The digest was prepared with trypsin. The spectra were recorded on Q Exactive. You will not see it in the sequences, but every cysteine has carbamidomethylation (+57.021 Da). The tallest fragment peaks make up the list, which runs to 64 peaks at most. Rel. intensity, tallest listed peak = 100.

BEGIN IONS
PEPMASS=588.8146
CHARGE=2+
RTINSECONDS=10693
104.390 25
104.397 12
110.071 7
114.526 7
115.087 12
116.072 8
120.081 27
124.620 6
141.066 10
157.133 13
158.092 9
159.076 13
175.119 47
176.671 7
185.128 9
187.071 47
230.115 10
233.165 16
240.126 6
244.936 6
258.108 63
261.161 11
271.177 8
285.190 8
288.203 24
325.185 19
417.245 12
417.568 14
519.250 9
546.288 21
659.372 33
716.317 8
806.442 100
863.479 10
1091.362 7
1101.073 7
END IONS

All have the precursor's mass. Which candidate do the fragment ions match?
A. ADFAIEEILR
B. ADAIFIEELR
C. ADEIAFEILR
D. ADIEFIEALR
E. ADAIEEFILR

Candidate B.

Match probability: 0.99
Identified fragments: 120.081 imm(F) | 157.133 int AI-CO | 158.092 y1-NH3+ | 159.076 a2+ | 175.119 y1+ | 185.128 int AI | 187.071 b2+ | 230.115 a3+ | 233.165 int IF-CO | 258.108 b3+ | 261.161 int IF | 271.177 y2-NH3+ | 288.203 y2+ | 417.245 y3+ | 546.288 y4+ | 659.372 y5+ | 806.442 y6+